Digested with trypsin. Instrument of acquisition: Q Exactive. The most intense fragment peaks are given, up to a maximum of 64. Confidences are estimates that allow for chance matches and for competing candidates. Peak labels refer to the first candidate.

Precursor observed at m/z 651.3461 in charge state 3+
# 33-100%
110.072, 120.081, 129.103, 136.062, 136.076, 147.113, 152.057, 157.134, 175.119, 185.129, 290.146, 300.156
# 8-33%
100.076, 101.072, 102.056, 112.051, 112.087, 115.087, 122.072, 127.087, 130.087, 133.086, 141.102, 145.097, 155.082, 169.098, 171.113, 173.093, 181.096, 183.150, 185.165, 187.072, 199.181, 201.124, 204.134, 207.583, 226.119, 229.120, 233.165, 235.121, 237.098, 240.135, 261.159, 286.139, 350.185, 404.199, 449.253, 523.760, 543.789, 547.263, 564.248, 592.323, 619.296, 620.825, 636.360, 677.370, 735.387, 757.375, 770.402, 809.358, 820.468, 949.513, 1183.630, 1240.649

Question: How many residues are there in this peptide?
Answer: It has 18 residues.

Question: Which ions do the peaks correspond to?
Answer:
175.119 y1 +R
820.468 y7
949.513 y8 +E
543.789 y9(2+) +H
1183.630 y10 +P
592.323 y10(2+)
1240.649 y11 +G
620.825 y11(2+)
677.370 y12(2+) +L
770.402 y14(2+) +GE
185.129 b2 +AL
300.156 b3 +D
157.134 a2
286.139 internal DLG
102.056 E immonium
110.072 H immonium
112.087 R-NH3 immonium
136.076 Y immonium

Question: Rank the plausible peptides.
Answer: ALDLGELGPHEALAYNLR
Estimated probability: 99%